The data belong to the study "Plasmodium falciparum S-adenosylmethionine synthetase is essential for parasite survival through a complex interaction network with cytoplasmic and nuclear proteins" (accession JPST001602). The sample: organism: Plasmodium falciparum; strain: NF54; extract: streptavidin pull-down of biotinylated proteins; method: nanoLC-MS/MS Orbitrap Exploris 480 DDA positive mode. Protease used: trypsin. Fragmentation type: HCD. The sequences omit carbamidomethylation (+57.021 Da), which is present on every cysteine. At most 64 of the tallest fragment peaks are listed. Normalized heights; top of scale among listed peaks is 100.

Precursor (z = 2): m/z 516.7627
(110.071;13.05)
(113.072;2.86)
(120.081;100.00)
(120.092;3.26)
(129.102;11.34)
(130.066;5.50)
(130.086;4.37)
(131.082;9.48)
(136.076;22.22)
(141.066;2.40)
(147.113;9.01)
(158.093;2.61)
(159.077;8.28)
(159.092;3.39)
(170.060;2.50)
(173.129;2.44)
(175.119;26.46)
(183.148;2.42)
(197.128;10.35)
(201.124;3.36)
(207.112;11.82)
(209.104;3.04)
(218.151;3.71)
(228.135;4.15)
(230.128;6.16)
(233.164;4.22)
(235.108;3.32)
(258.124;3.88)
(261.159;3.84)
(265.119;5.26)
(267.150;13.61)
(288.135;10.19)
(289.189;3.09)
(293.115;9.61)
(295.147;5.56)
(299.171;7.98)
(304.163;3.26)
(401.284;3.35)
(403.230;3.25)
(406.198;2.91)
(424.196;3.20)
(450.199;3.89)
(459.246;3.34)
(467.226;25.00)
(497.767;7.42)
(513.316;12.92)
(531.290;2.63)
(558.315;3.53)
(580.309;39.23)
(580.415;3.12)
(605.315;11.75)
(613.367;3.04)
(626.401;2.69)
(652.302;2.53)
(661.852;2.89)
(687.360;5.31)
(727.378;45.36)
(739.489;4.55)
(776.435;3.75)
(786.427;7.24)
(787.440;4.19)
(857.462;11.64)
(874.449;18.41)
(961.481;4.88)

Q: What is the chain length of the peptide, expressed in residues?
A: Residues: 8.

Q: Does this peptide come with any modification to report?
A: Negative.

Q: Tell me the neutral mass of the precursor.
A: 1031.511 Da, i.e. (m/z − 1.00728) × 2.

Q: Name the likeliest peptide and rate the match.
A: {"ASFFLYER": "high, 99%"}

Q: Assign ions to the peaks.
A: imm. F at 120.08; a2 at 131.08; imm. Y at 136.08; b2-H2O at 141.07; y1-NH3 at 158.09; b2 at 159.08; y1 at 175.12; int. SF-CO at 207.11; int. FL-CO at 233.16; int. SF at 235.11; int. FL at 261.16; int. YE-CO at 265.12; int. FF-CO at 267.15; b3-H2O at 288.14; int. YE at 293.12; int. FF at 295.15; y2 at 304.16; int. LYE at 406.20; y3-NH3 at 450.20; y3 at 467.23; y4 at 580.31; y5 at 727.38; y6 at 874.45; y7 at 961.48